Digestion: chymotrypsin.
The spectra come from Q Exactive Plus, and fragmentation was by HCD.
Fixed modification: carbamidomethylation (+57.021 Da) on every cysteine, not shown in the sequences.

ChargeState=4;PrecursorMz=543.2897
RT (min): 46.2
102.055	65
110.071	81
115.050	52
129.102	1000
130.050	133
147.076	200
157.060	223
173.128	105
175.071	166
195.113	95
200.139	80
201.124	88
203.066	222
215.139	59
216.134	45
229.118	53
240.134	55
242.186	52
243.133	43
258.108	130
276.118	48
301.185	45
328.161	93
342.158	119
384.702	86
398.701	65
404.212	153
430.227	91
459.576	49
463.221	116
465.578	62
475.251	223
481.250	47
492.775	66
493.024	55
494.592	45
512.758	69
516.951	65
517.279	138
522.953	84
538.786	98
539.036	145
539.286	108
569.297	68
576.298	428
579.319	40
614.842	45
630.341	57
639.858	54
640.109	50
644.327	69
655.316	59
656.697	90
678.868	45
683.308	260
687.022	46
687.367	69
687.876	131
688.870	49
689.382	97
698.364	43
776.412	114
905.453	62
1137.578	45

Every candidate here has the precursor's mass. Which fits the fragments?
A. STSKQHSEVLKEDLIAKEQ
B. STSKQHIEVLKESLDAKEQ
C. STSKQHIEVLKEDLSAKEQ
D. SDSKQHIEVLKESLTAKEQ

Option D.

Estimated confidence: confident
Fragment matches: 147.076 y1, 276.118 y2, 404.212 y3, 475.251 y4, 576.298 y5, 689.382 y6, 776.412 y7, 905.453 y8, 517.279 y9^2+, 687.876 y12^2+, 656.697 y17^3+, 492.775 y17^4+, 203.066 b2, 683.308 b6, 342.158 b6^2+, 398.701 b7^2+, 463.221 b8^2+, 512.758 b9^2+, 1137.578 b10, 569.297 b10^2+, 465.578 b12^3+, 494.592 b13^3+, 130.050 y1-NH3, 258.108 y2-H2O, 614.842 y11-NH3^2+, 678.868 y12-H2O^2+, 175.071 a2, 655.316 a6, 538.786 p-H2O^4+, 539.036 p-NH3^4+, 173.128 SL-CO internal, 200.139 AK internal, 201.124 SL internal, 215.139 LT internal, 216.134 SK internal, 229.118 EV internal, 242.186 LK internal, 243.133 IE internal, 301.185 TAK internal, 430.227 TAKE internal, 481.250 SKQH internal, 102.055 immonium E, 110.071 immonium H, 493.024 y17^4+ isotope, 539.286 p-NH3^4+ isotope